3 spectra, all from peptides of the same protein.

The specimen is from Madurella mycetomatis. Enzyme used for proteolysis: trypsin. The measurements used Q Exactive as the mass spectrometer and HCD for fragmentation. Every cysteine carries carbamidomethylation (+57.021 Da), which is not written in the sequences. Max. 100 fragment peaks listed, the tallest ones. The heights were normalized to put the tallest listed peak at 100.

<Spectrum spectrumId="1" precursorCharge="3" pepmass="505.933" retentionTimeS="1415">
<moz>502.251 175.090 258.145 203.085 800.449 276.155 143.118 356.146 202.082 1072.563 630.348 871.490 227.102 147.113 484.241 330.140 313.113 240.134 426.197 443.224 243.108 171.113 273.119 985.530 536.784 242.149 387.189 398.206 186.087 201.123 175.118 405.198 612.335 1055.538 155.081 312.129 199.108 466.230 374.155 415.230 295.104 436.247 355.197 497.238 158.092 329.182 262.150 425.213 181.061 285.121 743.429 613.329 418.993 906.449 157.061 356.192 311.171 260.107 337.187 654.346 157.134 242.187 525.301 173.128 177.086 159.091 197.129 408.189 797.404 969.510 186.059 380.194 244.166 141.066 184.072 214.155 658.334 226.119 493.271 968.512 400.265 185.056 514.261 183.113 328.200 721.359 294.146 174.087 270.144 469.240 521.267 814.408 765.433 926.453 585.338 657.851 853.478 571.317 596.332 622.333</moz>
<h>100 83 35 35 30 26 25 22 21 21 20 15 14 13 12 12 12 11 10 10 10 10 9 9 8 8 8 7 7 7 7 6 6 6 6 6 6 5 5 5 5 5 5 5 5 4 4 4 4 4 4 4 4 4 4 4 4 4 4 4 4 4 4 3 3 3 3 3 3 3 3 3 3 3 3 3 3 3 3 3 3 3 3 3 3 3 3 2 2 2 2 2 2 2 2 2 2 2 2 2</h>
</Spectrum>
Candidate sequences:
- AMAGISNAGLKPEEK (0.99)
Annotation:
ion	m/z
int GI-28	143.118
y1	147.113
int NA-28	158.092
int GI	171.113
int IS-28	173.128
int SN-28	174.087
a2	175.090
int IS-18	183.113
int SN-18	184.072
int NA	186.087
int PE-28	199.108
int IS	201.123
int SN	202.082
b2	203.085
int PE	227.102
int AGI	242.149
int LK	242.187
int NAG	243.108
y2-18	258.145
int MAG	260.107
int SNA	273.119
y2	276.155
int AGIS	329.182
int SNAG	330.140
int KPE-18	337.187
int KPE	355.197
int PEE	356.146
int NAGL	356.192
y3-18	387.189
y3	405.198
y8^2+	436.247
y4-18	484.241
y9^2+	493.271
y4	502.251
y10^2+	536.784
y5-18	612.335
y5	630.348
y6	743.429
y7	800.449
y8-18	853.478
y8	871.490
y9-17	968.512
y9-17 iso1	969.510
y9	985.530
y10-17	1055.538
y10	1072.563

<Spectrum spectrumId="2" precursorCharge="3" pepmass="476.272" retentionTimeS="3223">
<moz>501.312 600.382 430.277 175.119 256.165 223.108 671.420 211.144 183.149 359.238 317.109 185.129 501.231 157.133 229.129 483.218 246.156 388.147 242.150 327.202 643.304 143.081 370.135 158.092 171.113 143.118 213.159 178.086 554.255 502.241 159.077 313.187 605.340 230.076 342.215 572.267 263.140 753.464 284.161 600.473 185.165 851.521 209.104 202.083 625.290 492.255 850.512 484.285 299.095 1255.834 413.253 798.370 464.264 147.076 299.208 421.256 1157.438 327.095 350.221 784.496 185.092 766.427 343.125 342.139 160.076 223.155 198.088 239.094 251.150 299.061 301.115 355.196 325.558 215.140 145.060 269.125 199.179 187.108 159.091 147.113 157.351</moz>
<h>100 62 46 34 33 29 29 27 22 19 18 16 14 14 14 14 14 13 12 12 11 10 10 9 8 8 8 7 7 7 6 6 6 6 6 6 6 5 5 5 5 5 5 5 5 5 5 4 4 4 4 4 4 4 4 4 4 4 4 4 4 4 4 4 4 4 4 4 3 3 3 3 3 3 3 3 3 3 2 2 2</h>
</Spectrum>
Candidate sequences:
- AALASGGDLAVAALAR (0.99)
Annotation:
ion	m/z
b2	143.081
int AV-28	143.118
int SG	145.060
int AL-28	157.133
y1-17	158.092
int AS	159.077
int AV	171.113
y1	175.119
int AL	185.129
int SGG	202.083
y2-17	229.129
int GGD	230.076
int AVA	242.150
y2	246.156
b3	256.165
a4	299.208
int AVAA	313.187
int SGGD	317.109
b4	327.202
y3-17	342.215
y3	359.238
y4-17	413.253
y4	430.277
y5-17	484.285
y5	501.312
y6	600.382
b8-18	625.290
b8	643.304
y7	671.420
y8	784.496

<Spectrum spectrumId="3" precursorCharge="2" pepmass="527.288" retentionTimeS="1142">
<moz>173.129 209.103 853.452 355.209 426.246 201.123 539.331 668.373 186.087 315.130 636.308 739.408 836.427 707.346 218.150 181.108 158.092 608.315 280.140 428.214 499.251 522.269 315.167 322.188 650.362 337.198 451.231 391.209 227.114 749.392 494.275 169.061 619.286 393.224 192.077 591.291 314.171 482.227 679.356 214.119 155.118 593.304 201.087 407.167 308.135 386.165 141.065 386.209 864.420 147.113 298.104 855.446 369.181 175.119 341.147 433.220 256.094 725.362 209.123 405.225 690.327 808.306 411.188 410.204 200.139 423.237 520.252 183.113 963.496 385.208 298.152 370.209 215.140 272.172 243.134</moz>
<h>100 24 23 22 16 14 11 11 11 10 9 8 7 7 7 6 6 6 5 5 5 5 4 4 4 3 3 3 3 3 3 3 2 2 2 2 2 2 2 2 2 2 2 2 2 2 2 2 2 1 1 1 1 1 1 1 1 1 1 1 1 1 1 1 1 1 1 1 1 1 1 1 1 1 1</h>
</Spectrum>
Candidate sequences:
- TVNAEIAHAK (0.99)
Annotation:
ion	m/z
y1	147.113
int NA-28	158.092
a2	173.129
int AH-28	181.108
b2-18	183.113
int NA	186.087
y2-18	200.139
int AE	201.087
b2	201.123
int AH	209.103
int VN	214.119
int EI-28	215.140
y2	218.150
int EI	243.134
int AHA	280.140
int AEI	314.171
int NAE	315.130
b3	315.167
int IAH	322.188
y3-18	337.198
y3	355.209
b4-17	369.181
y7^2+	370.209
int AEIA	385.208
int IAHA	393.224
b8-17^2+	410.204
y4	426.246
int NAEI	428.214
int EIAH	451.231
y5	539.331
y6-18	650.362
y6	668.373
y7	739.408
b8	836.427
y8	853.452

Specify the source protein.
pyridoxal 5'-phosphate synthase (glutamine hydrolyzing) (MMYC01_203934, A0A175WCW2).

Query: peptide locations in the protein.
TVNAEIAHAK (177-186), AALASGGDLAVAALAR (187-202), AMAGISNAGLKPEEK (293-307).

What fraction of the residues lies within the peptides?
The protein has 313 residues and they cover 41 of them (13%).